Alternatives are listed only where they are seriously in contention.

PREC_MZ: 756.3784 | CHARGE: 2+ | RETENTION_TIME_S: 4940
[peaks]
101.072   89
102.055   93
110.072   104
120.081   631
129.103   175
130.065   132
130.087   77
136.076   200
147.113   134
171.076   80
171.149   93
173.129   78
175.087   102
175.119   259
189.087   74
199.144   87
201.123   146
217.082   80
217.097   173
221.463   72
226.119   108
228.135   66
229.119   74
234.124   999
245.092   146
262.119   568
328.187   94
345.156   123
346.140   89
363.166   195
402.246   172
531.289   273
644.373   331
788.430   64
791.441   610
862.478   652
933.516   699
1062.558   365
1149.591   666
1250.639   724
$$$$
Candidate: NFTSEAAFIENLR
Match confidence: 99%
Elemental formula: C67H102N18O22
Error: +0.4 ppm
Share of listed intensity explained: 80%
From protein: Unconventional myosin-Ic (MYO1C, O00159)
Protein positions: 56-68
Measured neutral mass: 1510.742 Da
Order taken from the database: N1-F2, N11-L12
What each peak is: y1 at 175.119, y3 at 402.246, y4 at 531.289, y5 at 644.373, y6 at 791.441, y7 at 862.478, y8 at 933.516, y9 at 1062.558, y10 at 1149.591, y11 at 1250.639, b2 at 262.119, b3 at 363.166, b2-NH3 at 245.092, b3-H2O at 345.156, b3-NH3 at 346.140, a2 at 234.124, internal TS-H2O at 171.076, internal TS at 189.087, internal SE at 217.082, internal NL at 228.135, imm. E at 102.055, imm. F at 120.081

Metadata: Species: Homo sapiens. Experimental condition: material: kidney tissue; method: LC-MS/MS, Q Exactive HF. Ions fragmented via HCD.